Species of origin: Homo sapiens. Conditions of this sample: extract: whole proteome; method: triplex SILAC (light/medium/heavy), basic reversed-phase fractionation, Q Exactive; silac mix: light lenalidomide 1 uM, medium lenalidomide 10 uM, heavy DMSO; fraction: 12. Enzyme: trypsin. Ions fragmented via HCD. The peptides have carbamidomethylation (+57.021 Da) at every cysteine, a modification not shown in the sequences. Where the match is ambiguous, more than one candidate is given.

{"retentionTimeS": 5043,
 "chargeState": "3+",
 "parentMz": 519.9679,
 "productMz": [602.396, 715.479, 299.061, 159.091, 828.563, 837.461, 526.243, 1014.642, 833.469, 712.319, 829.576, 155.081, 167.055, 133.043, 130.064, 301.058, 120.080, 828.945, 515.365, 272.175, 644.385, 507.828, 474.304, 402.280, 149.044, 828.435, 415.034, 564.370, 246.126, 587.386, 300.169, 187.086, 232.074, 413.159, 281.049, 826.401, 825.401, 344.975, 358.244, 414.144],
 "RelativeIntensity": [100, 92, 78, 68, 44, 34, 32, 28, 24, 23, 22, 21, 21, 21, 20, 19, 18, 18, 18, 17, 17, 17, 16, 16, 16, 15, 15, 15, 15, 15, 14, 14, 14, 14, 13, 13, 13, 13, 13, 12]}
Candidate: QAACIWLLSLVRK [confident]
Mods: only the fixed ones
Elemental formula: C71H120N20O17S
Calculated monoisotopic mass: 1556.8861 Da
Backbone bonds with an ion: 8 of 12
Protein: Proteasome adapter and scaffold protein ECM29 (ECPAS, Q5VYK3)
Measured neutral mass: 1556.882 Da
What each peak is:
133.043  immonium C(cam)
159.091  immonium W
232.074  internal-AC
272.175  internal-IW-CO
300.169  internal-IW
358.244  y6 2+
402.280  y3
413.159  b4-H2O
414.144  b4-NH3
507.828  y8 2+
515.365  y4
526.243  b5-H2O
564.370  y9 2+
602.396  y5
644.385  y10 2+
712.319  b6-H2O
715.479  y6
825.401  b7-H2O
826.401  b7-H2O isotope
828.563  y7
1014.642  y8